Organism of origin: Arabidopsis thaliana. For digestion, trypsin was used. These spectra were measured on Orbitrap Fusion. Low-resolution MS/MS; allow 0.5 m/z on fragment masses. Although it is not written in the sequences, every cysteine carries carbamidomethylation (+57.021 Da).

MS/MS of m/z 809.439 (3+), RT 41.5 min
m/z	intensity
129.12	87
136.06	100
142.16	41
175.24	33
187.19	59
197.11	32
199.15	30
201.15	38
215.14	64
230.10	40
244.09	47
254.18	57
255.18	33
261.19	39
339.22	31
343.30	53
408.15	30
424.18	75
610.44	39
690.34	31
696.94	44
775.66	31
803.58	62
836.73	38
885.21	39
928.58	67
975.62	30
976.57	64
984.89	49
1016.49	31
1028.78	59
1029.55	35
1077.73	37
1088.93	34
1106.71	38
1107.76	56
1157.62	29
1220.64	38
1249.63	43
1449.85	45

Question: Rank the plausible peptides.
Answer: LTGVSLYSGVGMGTKPLELVYNK (prob. 99%)

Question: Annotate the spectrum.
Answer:
- y(2), 261.19
- y(3), 424.18
- y(8), 975.62
- y(12)^2, 696.94
- y(13), 1449.85
- y(17)^2, 928.58
- y(18)^2, 984.89
- y(19)^2, 1028.78
- y(21)^2, 1106.71
- b(2), 215.14
- y(1)-H2O, 129.12
- b(2)-H2O, 197.11
- b(3)-H2O, 254.18
- a(2), 187.19
- a(3), 244.09
- Y immonium, 136.06

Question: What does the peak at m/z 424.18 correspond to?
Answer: The peak at m/z 424.18 is the ion y(3), which here means the last 3 residues (YNK), charge 1+.

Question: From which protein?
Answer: Subtilisin-like protease SBT1.8 (SBT1.8, Q9ZUF6), residues 349 to 371 (not unique: other genes encoding it, 2).